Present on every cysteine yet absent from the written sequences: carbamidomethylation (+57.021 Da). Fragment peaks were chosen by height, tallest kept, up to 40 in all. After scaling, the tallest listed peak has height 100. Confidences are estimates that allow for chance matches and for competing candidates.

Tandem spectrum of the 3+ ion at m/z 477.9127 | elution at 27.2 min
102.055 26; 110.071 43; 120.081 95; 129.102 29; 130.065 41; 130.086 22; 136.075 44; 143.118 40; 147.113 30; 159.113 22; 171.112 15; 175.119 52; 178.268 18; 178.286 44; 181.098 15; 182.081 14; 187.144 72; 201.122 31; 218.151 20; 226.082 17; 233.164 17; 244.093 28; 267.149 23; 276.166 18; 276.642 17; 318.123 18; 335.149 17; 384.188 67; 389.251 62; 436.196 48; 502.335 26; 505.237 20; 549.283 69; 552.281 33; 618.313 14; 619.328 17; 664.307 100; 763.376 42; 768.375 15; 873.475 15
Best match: PTANVSVVDLTCR
ID confidence: very strong
Modified residues: only the fixed ones
Chemical formula: C59H102N18O21S
Error: -1.7 ppm
Share of listed intensity explained: 35%
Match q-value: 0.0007
From protein: Glyceraldehyde-3-phosphate dehydrogenase (GAPDH, P04406)
Location: 236-248
Taxon: Homo sapiens
Neutral mass: 1430.716 Da
Order not fixed by the main ion series: P1-N4, V5-V7
Matched peaks: 664.307 (y5) | 549.283 (y4) | 384.188 (b4) | 175.119 (y1) | 436.196 (y3) | 763.376 (y6) | 552.281 (b6-H2O) | 318.123 (y2-NH3) | 335.149 (y2) | 181.098 (b2-H2O) | 171.112 (a2)

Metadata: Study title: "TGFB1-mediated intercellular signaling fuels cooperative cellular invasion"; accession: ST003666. Sample source (organism): Homo sapiens. Experimental condition: material: conditioned medium; strain: leader subpopulation. The proteins were cleaved with trypsin. Acquisition details: instrument Thermo Orbitrap Fusion Lumos Tribrid, fragmentation HCD.